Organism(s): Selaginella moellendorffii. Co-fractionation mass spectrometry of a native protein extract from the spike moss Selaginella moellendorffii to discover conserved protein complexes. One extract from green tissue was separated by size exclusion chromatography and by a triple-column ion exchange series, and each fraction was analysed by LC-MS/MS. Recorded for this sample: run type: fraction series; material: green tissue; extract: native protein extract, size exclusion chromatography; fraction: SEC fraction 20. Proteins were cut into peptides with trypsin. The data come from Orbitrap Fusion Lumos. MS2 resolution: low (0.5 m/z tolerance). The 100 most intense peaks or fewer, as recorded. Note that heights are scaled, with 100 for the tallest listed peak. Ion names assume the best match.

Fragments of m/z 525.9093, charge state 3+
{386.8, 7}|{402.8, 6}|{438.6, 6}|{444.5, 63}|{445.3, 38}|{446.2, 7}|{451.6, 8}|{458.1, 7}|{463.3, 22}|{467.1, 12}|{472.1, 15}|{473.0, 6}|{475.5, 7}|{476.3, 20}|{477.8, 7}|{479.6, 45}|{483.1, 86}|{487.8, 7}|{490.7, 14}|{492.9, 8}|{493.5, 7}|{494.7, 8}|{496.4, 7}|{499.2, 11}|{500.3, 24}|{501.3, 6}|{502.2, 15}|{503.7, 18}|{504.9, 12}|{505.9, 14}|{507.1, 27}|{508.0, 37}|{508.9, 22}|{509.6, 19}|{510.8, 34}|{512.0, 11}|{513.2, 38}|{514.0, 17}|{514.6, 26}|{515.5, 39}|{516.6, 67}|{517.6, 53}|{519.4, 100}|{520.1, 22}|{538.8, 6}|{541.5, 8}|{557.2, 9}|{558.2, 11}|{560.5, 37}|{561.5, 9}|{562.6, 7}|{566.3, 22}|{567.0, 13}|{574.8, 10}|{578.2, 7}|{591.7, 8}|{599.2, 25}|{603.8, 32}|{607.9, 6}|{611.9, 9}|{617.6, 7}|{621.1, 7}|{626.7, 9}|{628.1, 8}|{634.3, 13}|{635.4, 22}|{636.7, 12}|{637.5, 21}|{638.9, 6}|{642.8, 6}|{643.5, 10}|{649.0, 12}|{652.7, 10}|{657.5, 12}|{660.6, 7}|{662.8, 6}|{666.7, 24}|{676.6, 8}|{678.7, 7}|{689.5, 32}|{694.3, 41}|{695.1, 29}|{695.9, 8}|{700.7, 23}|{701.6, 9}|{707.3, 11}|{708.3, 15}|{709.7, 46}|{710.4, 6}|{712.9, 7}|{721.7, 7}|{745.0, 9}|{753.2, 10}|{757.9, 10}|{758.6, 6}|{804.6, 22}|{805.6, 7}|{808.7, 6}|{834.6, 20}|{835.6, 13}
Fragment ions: y5 at 445.3; y6 +D at 560.5; y7 +E at 689.5; y8 +D at 804.6; y8^2 at 402.8; y13^2 at 709.7; y14^2 +S at 753.2; b8^2 at 444.5; b6 or b12^2 at 643.5; y5 M+1 at 446.2; y6 M+1 at 561.5; y8 M+1 at 805.6
What it could be:
1. ASIKENEDEDPGSGK - 95%
Monoisotopic mass: 1574.7060 Da | Error: +0.0 ppm | Share of listed intensity explained: 16% | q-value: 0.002